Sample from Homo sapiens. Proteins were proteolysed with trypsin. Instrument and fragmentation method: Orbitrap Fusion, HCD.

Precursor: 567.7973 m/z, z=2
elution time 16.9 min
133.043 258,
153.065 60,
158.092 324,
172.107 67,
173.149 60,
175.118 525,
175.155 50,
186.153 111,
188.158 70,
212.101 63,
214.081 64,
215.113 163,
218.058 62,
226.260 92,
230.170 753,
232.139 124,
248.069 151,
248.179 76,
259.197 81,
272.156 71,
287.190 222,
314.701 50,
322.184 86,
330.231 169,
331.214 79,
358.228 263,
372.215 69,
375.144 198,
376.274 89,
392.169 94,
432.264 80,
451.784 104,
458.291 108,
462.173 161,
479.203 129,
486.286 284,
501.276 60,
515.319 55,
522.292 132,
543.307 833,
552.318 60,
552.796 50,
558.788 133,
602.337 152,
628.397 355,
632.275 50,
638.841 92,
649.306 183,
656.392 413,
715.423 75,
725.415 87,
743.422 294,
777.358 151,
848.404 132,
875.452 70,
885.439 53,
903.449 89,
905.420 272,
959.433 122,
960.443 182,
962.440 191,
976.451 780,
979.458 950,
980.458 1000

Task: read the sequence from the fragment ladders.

Neutral mass 1133.580 Da (precursor m/z 567.7973, 2+).

y ladder, read from the C-terminal end, beginning with water plus a proton (19.018):
y1 175.118: +156.100 = R
y2 232.139: +57.021 = G
y3 392.169: +160.030 = C(+57.02)
y4 479.203: +87.034 = S
y6 649.306: +170.103 = a gap (could be A + V, or G + L/I, in either order)
y7 777.358: +128.052 = Q
y8 848.404: +71.046 = A
MH+ exceeds the last y ion by 286.18, corresponding to G with the terminal +229.16

The b series is read from the N-terminus and starts from a proton (1.007):
b1 287.190: +286.183 = G with the terminal +229.16
b2 358.228: +71.038 = A
b3 486.286: +128.058 = Q
b4 543.307: +57.021 = G
b5 656.392: +113.085 = L/I
b6 743.422: +87.030 = S
b7 903.449: +160.027 = C(+57.02)
MH+ - H2O - last b ion: 213.13 = a gap (could be G + R, or N + V, in either order)

The assignment is (tmt)-GAQGISC(cam)GR, and calculation gives its mass as 1133.581 Da. Caveat: nothing in these steps tells L from I.

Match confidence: almost certain
Fragment assignments: 175.118 y1 | 232.139 y2 | 392.169 y3 | 479.203 y4 | 649.306 y6 | 777.358 y7 | 848.404 y8 | 287.190 b1 | 358.228 b2 | 486.286 b3 | 543.307 b4 | 656.392 b5 | 743.422 b6 | 903.449 b7 | 158.092 y1-NH3 | 215.113 y2-NH3 | 375.144 y3-NH3 | 462.173 y4-NH3 | 632.275 y6-NH3 | 725.415 b6-H2O | 885.439 b7-H2O | 259.197 a1 | 330.231 a2 | 458.291 a3 | 628.397 a5 | 715.423 a6 | 875.452 a7 | 558.788 precursor-H2O++ | 218.058 internal C(cam)G | 248.069 internal SC(cam) | 133.043 C(cam) immonium | 230.170 cleaved tag